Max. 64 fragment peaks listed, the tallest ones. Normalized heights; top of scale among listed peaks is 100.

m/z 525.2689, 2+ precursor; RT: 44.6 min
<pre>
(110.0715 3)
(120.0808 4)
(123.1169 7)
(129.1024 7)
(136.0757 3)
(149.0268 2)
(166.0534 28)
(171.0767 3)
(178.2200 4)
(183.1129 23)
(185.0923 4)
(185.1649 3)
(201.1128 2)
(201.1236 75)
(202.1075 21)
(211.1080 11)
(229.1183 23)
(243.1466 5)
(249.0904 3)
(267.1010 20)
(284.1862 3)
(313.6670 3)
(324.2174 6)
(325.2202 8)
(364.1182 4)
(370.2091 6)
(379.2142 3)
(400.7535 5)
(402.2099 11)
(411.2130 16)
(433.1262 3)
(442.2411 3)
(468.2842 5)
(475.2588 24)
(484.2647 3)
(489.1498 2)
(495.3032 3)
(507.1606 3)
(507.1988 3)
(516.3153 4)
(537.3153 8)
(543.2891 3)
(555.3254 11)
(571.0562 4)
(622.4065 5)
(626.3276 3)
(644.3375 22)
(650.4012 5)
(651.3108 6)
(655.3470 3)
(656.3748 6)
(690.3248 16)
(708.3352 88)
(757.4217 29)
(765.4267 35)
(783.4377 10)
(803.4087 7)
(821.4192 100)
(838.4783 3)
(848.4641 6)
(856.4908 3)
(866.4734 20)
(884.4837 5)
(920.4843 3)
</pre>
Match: EVIGRLDTM[+15.9949] [near certain, 99%]
Mods: oxidation on M9 | Precursor mass error: +0.9 ppm | Cleavages seen: 7 of 8 | Neutral mass: 1048.523 Da
Interpreted peaks:
<pre>
(110.0715 3) (?)
(120.0808 4) (?)
(123.1169 7) (?)
(129.1024 7) (?)
(136.0757 3) (?)
(149.0268 2) (?)
(166.0534 28) (y1+)
(171.0767 3) (?)
(178.2200 4) (?)
(183.1129 23) (?)
(185.0923 4) (?)
(185.1649 3) (?)
(201.1128 2) (?)
(201.1236 75) (a2+)
(202.1075 21) (?)
(211.1080 11) (b2-H2O+)
(229.1183 23) (b2+)
(243.1466 5) (?)
(249.0904 3) (y2-H2O+)
(267.1010 20) (y2+)
(284.1862 3) (?)
(313.6670 3) (?)
(324.2174 6) (?)
(325.2202 8) (?)
(364.1182 4) (y3-H2O+)
(370.2091 6) (?)
(379.2142 3) (y7-CH4SO++)
(400.7535 5) (?)
(402.2099 11) (y7-H2O++)
(411.2130 16) (y7++)
(433.1262 3) (?)
(442.2411 3) (internal-GRLD)
(468.2842 5) (?)
(475.2588 24) (?)
(484.2647 3) (?)
(489.1498 2) (?)
(495.3032 3) (?)
(507.1606 3) (?)
(507.1988 3) (?)
(516.3153 4) (?)
(537.3153 8) (b5-H2O+)
(543.2891 3) (?)
(555.3254 11) (b5+)
(571.0562 4) (?)
(622.4065 5) (?)
(626.3276 3) (?)
(644.3375 22) (y6-CH4SO+)
(650.4012 5) (b6-H2O+)
(651.3108 6) (y5+)
(655.3470 3) (?)
(656.3748 6) (?)
(690.3248 16) (y6-H2O+)
(708.3352 88) (y6+)
(757.4217 29) (y7-CH4SO+)
(765.4267 35) (b7-H2O+)
(783.4377 10) (b7+)
(803.4087 7) (y7-H2O+)
(821.4192 100) (y7+)
(838.4783 3) (?)
(848.4641 6) (?)
(856.4908 3) (a8+)
(866.4734 20) (b8-H2O+)
(884.4837 5) (b8+)
(920.4843 3) (y8+)
</pre>

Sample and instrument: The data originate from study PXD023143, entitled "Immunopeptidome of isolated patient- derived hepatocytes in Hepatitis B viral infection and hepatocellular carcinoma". The sample was prepared from Homo sapiens. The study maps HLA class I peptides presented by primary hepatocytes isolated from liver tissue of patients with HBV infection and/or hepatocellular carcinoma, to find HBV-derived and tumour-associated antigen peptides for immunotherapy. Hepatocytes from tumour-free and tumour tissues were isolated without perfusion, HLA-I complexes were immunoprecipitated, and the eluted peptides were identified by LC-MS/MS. Prep note: protease digestion skipped. Instrument = Orbitrap Fusion Lumos; fragmentation = HCD.